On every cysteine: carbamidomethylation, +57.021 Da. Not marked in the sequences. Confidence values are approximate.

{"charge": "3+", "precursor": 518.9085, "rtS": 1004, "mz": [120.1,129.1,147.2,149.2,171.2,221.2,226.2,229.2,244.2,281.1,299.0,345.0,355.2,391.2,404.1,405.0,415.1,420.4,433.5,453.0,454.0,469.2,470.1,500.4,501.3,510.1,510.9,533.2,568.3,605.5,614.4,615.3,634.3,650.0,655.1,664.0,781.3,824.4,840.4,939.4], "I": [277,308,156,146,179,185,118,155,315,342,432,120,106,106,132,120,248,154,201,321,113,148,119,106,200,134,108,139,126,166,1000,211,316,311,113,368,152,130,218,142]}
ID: ENKDVSTFTCEPK
Confidence in the match: 90%
Runners-up: nothing close
Mods: only the fixed ones | Theoretical neutral mass: 1553.7032 Da | Matched intensity: 27% | Cleavages seen: 5 of 12 | Species: Homo sapiens | Precursor neutral mass: 1553.704 Da | Stretches of unproven order: E1-T7, C10-E11
Fragment matches: immonium F 120.1; y1-H2O 129.1; y1 147.2; y2-H2O 226.2; y2 244.2; y3-H2O or b3-NH3 355.2; y6++ 391.2; b4-H2O 469.2; y4 533.2; b5-H2O 568.3; y5 634.3; y6 781.3

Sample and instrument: Sample origin: Homo sapiens. The study asks whether pregnancy-related proteins in cerebrospinal fluid are associated with preeclampsia. CSF collected at spinal anesthesia from preeclamptic women, normotensive pregnant women and non-pregnant women was compared by label-free proteomics. The sample: material: cerebrospinal fluid; clinical group: preeclampsia. The proteins were cleaved with trypsin. Instrument for these spectra: Orbitrap Fusion Lumos. Fragments were measured at unit resolution, so match them within 0.5 m/z.